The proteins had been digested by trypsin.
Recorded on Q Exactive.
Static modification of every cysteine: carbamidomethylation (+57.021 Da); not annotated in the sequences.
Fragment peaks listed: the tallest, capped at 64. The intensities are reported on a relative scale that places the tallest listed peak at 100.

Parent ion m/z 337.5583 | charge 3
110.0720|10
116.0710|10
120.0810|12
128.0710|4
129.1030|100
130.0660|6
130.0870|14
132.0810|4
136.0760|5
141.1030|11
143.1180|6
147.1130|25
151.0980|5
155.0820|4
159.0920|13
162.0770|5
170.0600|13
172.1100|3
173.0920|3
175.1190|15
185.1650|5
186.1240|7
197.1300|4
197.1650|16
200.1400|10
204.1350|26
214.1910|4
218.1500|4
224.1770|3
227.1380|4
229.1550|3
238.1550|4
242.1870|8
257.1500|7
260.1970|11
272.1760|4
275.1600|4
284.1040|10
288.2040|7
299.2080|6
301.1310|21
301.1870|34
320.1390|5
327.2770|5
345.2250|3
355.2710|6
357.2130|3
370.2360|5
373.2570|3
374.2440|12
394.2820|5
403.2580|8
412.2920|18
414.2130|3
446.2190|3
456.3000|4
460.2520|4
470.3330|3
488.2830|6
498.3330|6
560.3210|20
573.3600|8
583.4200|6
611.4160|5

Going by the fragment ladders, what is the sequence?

The precursor ion at m/z 337.5583 carries charge 3+, so its neutral mass is 1009.653 Da.

Beginning at water plus a proton (19.018), read the y ions from the C-terminus:
y1 147.1130: +128.0952 = K
y2 204.1350: +57.0220 = G
y3 301.1870: +97.0520 = P
MH+ exceeds the last y ion by 709.47, corresponding to a stretch of undetermined residues

b ions: N-terminus first, starting mass one proton (1.007):
b2 242.1870: +241.1797 = a gap that fits K + L/I (order open)
b3 355.2710: +113.0840 = L/I
b4 498.3330: +143.0620 = E(+14.02)
b5 611.4160: +113.0830 = L/I

Joining the ladders at b 611.4160 and y 301.1870: 99.06 = V

Sequence with mass gaps: [241.1797 Da]LE(me)LVPGK. Read L as L or I.

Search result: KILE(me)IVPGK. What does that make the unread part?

241.1797: KI, 241.179 by calculation
The peptide's calculated mass is 1009.654 Da.

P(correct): 90%
Explained peaks:
129.1030  y1-H2O
130.0870  y1-NH3
147.1130  y1
151.0980  y3 2+
186.1240  y2-H2O
204.1350  y2
214.1910  a2
224.1770  b2-H2O
242.1870  b2
301.1870  y3
327.2770  a3
355.2710  b3
370.2360  internal ILE(me)
470.3330  a4
498.3330  b4
583.4200  a5
611.4160  b5